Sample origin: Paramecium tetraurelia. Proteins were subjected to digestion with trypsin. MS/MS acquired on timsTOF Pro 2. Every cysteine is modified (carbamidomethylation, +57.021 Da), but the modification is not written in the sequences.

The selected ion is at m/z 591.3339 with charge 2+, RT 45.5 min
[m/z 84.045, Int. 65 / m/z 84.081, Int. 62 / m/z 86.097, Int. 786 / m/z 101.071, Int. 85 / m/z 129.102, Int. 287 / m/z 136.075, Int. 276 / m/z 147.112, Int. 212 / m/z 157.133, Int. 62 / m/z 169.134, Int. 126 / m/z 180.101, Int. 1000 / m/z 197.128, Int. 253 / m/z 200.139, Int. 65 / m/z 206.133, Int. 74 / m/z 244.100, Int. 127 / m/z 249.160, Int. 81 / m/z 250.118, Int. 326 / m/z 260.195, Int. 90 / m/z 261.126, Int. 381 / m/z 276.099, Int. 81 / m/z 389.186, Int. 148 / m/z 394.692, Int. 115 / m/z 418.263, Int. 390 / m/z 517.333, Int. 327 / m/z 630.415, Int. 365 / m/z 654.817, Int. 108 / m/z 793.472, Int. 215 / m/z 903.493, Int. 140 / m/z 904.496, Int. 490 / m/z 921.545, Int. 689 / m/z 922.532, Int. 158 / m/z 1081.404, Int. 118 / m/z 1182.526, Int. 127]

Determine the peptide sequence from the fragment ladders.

The precursor sits at m/z 591.3339 with charge 2+, so the neutral mass is 1180.653 Da.

The y-ion series, read from the C-terminus, with a start of 19.018 (water plus a proton):
y1 147.112: +128.094 = K
y2 260.195: +113.083 = L/I
y4 418.263: +158.068 = maybe A + S, or G + T; order not shown
y5 517.333: +99.070 = V
y6 630.415: +113.082 = L/I
y7 793.472: +163.057 = Y
y8 921.545: +128.073 = Q
From the last y ion up to MH+: 260.12 = maybe L/I + M(+15.99), or P + Y; order not shown

The b-ion series, read from the N-terminus, with a start of 1.007 (one proton):
b2 261.126: +260.119 = maybe L/I + M(+15.99), or P + Y; order not shown
b3 389.186: +128.060 = Q

These steps get as far as <gap 260.119>QYLV<gap 158.068>LK, leaving the gaps open. Each L may be isoleucine.

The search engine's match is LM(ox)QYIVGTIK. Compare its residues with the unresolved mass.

- LM(ox): calculated 260.119, observed 260.119
- GT: calculated 158.069, observed 158.068
Total: 1180.653 Da calculated, 1180.653 Da from the precursor.

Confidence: 99%
Peak assignments:
mz,ion
84.05,immonium Q-NH3
84.08,immonium K-NH3
86.10,immonium L/I
101.07,immonium Q
129.10,y_1-H2O+
136.08,immonium Y
147.11,y_1+
197.13,b_2-CH4SO+
260.20,y_2+
261.13,b_2+
276.10,internal M(ox)Q
389.19,b_3+
418.26,y_4+
517.33,y_5+
630.42,y_6+
793.47,y_7+
921.55,y_8+